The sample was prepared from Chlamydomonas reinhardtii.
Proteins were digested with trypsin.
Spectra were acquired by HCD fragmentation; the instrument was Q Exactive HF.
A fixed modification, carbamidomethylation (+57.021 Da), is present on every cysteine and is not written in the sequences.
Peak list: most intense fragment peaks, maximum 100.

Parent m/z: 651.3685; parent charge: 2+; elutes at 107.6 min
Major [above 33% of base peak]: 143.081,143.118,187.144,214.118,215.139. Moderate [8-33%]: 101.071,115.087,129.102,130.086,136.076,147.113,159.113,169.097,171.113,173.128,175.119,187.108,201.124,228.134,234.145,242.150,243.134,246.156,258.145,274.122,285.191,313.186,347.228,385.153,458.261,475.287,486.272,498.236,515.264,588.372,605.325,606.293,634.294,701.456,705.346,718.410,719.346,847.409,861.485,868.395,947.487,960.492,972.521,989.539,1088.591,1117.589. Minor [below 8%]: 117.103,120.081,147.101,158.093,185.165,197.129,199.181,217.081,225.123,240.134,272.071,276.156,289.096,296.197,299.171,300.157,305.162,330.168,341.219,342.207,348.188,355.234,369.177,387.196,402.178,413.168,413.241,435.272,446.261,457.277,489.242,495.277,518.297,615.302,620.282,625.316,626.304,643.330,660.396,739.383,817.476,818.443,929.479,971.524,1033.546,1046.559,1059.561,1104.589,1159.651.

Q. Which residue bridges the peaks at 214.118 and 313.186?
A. They sit 99.068 apart, and that matches valine (V) (residue mass 99.068).

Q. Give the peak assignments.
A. 101.071 (Q immonium); 115.087 (a2); 129.102 (y1-18); 130.086 (y1-17); 143.081 (b2); 147.113 (y1); 214.118 (b3); 234.145 (y2); 242.150 (internal-AAV); 285.191 (a4); 299.171 (internal-AVQ); 313.186 (b4); 347.228 (y3); 355.234 (internal-LLQ); 402.178 (internal-QCL); 457.277 (y4-18); 458.261 (y4-17); 475.287 (y4); 486.272 (y8-18^2); 495.277 (y8^2); 515.264 (internal-QCLL); 588.372 (y5); 701.456 (y6); 861.485 (y7); 972.521 (y8-17); 989.539 (y8); 1159.651 (y10)

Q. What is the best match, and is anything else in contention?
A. AAAVQCLLQLSK
Estimated confidence: firm